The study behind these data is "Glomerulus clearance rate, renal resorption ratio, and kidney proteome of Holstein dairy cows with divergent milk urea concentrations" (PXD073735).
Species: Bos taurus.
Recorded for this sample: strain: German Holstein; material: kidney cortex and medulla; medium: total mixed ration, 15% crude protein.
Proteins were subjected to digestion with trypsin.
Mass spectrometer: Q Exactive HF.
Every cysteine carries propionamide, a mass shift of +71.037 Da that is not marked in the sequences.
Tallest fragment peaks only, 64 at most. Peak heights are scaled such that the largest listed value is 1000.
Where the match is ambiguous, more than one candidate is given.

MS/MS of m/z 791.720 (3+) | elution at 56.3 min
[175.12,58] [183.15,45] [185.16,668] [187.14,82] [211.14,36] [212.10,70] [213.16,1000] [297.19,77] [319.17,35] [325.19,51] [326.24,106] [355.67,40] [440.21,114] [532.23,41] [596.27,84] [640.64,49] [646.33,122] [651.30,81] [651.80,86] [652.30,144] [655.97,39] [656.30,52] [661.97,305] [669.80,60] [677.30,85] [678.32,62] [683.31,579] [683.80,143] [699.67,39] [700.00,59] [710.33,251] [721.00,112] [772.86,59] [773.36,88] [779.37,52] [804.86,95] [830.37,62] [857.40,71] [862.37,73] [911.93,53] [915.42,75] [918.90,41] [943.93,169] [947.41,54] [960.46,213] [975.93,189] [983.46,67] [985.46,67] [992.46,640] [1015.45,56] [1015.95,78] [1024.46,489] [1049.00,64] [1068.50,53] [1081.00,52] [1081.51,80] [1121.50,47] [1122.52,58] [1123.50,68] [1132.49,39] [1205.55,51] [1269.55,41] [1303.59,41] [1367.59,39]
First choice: LVLPGGIDTHTHM(+15.99)QFPFM(+15.99)GSR
P(correct): 0.99
Mods: oxidation on M13 and oxidation on M18; Calculated monoisotopic mass: 2372.1406 Da; Explained intensity: 73%; Bonds covered: 14 of 20; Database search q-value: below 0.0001; Protein match: Dihydropyrimidinase (DPYS, E1BFN6); Location: 95-115; Observed mass: 2372.138 Da
Peak assignments: 175.12 is y1 | 183.15 is LP-CO internal | 185.16 is a2 | 211.14 is LP internal | 212.10 is PGG internal | 213.16 is b2 | 319.17 is y3 | 325.19 is LPGG internal | 326.24 is b3 | 355.67 is y6 2+ | 440.21 is PGGID internal | 646.33 is y6-CH4SO | 683.31 is y18 3+ | 710.33 is y6 | 721.00 is y19 3+ | 772.86 is y13-CH4SO 2+ | 773.36 is y13-CH4SO 2+ isotope | 804.86 is y13 2+ | 830.37 is y14-CH4SO 2+ | 857.40 is y7 | 862.37 is y14 2+ | 915.42 is y16-CH4SO 2+ | 918.90 is y15 2+ | 943.93 is y17-CH4SO 2+ | 947.41 is y16 2+ | 975.93 is y17 2+ | 985.46 is y8 | 992.46 is y18-CH4SO 2+ | 1015.45 is y18-H2O 2+ | 1015.95 is y18-NH3 2+ | 1024.46 is y18 2+ | 1049.00 is y19-CH4SO 2+ | 1081.00 is y19 2+ | 1081.51 is y19 2+ isotope | 1132.49 is y9 | 1205.55 is y10-CH4SO | 1269.55 is y10